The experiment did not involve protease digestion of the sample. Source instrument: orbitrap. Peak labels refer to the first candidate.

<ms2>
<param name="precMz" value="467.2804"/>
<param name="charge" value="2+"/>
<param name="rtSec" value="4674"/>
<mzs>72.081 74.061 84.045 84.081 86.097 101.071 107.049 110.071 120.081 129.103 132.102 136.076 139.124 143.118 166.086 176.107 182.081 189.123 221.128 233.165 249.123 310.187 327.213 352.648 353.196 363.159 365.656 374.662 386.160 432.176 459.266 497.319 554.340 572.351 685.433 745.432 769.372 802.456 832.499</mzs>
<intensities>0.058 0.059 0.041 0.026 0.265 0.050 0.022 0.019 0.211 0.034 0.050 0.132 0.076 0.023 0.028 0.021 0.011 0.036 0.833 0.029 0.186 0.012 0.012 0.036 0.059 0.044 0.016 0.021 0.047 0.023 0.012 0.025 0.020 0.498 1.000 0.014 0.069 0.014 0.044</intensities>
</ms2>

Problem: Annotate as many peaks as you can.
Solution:
  72.081 Imm-V
  74.061 a1
  86.097 Imm-L/I
  120.081 Imm-F
  132.102 y1
  189.123 y2
  221.128 a2
  249.123 b2
  327.213 IGR internal
  572.351 y6
  685.433 y7
  745.432 b7
  802.456 b8
  832.499 y8

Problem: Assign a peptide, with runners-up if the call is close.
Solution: TFIGRVAGL
Estimated confidence: 0.99
Not ruled out: nothing close